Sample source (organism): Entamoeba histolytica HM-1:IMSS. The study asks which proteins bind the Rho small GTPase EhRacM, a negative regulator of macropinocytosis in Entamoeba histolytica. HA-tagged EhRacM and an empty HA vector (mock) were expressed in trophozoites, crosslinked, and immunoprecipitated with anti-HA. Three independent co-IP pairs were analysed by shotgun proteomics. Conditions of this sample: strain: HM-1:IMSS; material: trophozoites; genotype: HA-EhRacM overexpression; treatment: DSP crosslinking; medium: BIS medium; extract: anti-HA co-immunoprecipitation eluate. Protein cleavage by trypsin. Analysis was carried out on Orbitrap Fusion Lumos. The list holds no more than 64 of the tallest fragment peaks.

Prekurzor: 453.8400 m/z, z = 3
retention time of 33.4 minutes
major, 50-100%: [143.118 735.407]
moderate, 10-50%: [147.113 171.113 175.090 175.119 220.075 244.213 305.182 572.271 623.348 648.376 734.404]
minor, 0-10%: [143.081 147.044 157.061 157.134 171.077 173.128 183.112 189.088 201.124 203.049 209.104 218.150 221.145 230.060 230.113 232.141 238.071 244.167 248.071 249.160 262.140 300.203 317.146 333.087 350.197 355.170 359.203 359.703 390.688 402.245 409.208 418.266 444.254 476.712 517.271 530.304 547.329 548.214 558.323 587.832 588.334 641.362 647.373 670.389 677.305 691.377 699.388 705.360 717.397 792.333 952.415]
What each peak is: y1 at 147.11, a2 at 220.08, b2-18 at 230.06, b2 at 248.07, y2 at 262.14, y5^2 at 355.17, y6^2 at 390.69, y3 at 409.21, y8^2 at 476.71, y9-17^2 at 548.21, y4 at 572.27, y8 at 952.42
Leading candidate: C[+57.0215]SC[+57.0215]GDAHYFDK
Reliability: secure, 99%
PTMs: carbamidomethylation on C1 and carbamidomethylation on C3
Calculated mass: 1358.5020 Da
Cleavages seen: 8 of 10
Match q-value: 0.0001
Protein: EGF-like domain-containing protein (EHI_006980, A0A8U0WPN4)
Organism: Entamoeba histolytica
Residues whose order the peaks leave open: C1-S2, G4-D5
Probable co-eluting peptide: GLSTQISAK (2+, m/z 452.76): b2 at 171.11, y2 at 218.15, y3 at 305.18, y4 at 418.27, y6 at 647.37, y7 at 734.40